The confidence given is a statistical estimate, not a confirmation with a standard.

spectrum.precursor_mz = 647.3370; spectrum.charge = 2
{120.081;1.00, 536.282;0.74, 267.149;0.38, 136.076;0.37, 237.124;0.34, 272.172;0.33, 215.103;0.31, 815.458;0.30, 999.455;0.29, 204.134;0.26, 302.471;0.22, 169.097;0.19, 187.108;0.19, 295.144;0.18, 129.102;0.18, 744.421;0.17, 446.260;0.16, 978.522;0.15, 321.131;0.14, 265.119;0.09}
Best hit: VDTYANALLEGK (confidence 0.99)
PTMs: none
Chemical formula: C57H92N14O20
Calculated mass: 1292.6612 Da
Explained intensity: 35%
Order not fixed by the main ion series: V1-D2, N6-L8, L9-E10, G11-K12
Peak annotations:
m/z 204.134: y2+
m/z 446.260: y4+
m/z 744.421: y7+
m/z 815.458: y8+
m/z 978.522: y9+
m/z 215.103: b2+
m/z 129.102: y1-H2O+
m/z 187.108: a2+
m/z 136.076: imm Y

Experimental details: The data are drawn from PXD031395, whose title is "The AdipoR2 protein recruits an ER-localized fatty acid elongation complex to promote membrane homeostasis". The study covers Caenorhabditis elegans and Homo sapiens. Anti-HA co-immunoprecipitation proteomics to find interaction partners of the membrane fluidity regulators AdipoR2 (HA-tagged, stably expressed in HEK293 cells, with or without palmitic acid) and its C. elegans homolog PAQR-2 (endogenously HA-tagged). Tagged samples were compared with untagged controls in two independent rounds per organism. Recorded for this sample: material: whole worms; extract: anti-HA immunoprecipitate; method: Q Exactive HF, HCD. Digestion: trypsin. Acquired with HCD fragmentation.